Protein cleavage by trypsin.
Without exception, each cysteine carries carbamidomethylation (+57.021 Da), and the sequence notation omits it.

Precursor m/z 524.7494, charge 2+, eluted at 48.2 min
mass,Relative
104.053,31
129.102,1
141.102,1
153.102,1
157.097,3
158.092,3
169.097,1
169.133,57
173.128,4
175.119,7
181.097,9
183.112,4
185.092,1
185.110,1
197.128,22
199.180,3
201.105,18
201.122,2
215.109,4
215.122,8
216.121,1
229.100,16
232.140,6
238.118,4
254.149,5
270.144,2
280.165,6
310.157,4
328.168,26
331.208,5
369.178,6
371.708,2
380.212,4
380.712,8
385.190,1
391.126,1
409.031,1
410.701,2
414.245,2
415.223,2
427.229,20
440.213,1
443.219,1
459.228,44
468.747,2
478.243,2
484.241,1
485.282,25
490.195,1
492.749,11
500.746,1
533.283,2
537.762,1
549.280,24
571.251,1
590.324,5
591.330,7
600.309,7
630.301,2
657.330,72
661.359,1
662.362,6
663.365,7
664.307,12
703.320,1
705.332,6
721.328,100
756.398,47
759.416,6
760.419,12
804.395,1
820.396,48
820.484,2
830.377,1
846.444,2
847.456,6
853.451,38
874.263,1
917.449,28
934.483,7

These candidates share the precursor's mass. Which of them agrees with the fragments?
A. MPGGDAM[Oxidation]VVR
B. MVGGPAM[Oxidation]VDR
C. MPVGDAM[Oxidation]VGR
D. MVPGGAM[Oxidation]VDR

Candidate C, MPVGDAM[Oxidation]VGR. Series b and y, matched ions: 7 for A, 3 for B, 15 for C and 7 for D.

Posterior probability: 99%
Labelled peaks: y1 = 175.119, y2 = 232.140, y3 = 331.208, y4 = 478.243, y5 = 549.280, y6 = 664.307, y7 = 721.328, y8 = 820.396, y8++ = 410.701, y9 = 917.449, y9++ = 459.228, b2 = 229.100, b3 = 328.168, b4 = 385.190, b6 = 571.251, y1-NH3 = 158.092, y4-CH4SO = 414.245, y5-CH4SO = 485.282, y6-CH4SO = 600.309, y7-CH4SO = 657.330, y7-H2O = 703.320, y8-CH4SO = 756.398, y9-CH4SO = 853.451, y9-CH4SO++ = 427.229, b3-H2O = 310.157, a2 = 201.105, precursor-CH4SO++ = 492.749, VG-CO internal = 129.102, VG internal = 157.097, PV-CO internal = 169.133, PV internal = 197.128, PVG internal = 254.149, PVGD internal = 369.178, GDAM[Oxidation] internal = 391.126, PVGDA internal = 440.213, immonium M = 104.053